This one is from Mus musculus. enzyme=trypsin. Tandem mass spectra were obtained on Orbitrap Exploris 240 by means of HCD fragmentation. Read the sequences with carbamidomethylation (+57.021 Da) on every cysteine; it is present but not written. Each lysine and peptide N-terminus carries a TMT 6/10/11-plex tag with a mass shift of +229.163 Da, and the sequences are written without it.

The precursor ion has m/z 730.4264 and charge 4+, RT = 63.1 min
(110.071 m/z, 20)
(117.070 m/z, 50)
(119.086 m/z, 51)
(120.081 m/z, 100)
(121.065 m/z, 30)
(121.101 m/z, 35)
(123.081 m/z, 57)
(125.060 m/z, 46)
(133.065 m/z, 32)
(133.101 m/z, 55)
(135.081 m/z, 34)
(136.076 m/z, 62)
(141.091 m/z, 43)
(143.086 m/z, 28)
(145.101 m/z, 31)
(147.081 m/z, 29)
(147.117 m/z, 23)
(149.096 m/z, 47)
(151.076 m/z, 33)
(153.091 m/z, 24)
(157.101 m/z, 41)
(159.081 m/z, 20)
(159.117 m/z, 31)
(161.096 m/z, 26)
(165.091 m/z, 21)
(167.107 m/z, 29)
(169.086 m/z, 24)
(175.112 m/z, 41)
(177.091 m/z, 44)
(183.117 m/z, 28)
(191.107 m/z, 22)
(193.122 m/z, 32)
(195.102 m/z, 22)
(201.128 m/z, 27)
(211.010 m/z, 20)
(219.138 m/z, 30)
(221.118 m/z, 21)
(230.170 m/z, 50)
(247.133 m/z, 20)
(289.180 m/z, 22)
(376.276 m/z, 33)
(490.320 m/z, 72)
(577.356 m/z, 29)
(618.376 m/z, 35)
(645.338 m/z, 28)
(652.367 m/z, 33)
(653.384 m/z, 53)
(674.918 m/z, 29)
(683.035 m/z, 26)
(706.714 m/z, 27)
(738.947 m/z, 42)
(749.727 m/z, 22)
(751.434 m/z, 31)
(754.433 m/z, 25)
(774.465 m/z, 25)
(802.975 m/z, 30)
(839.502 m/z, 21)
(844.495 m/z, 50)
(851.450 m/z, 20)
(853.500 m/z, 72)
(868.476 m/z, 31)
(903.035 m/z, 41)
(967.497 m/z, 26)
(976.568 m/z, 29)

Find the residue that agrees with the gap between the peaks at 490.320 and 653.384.
Between the peaks lies a gap of 163.064, matching tyrosine (Y), for which the residue mass is 163.063.

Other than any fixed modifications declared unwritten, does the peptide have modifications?
The answer is no.

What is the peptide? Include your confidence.
ALYVSDKLQAGTVFVNTYNK
Match confidence: 99%
Runners-up: none close

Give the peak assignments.
imm. F 120.081
imm. Y 136.076
whole tag 230.170
y1 376.276
y2 490.320
b3 577.356
b7++ 618.376
y3 653.384
b8++ 674.918
b9++ 738.947
y4 754.433
b10++ 774.465
b11++ 802.975
b12-H2O++ 844.495
y5-NH3 851.450
b12++ 853.500
y5 868.476
b13++ 903.035
b14++ 976.568

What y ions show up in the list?
y1, y2, y3, y4 and y5.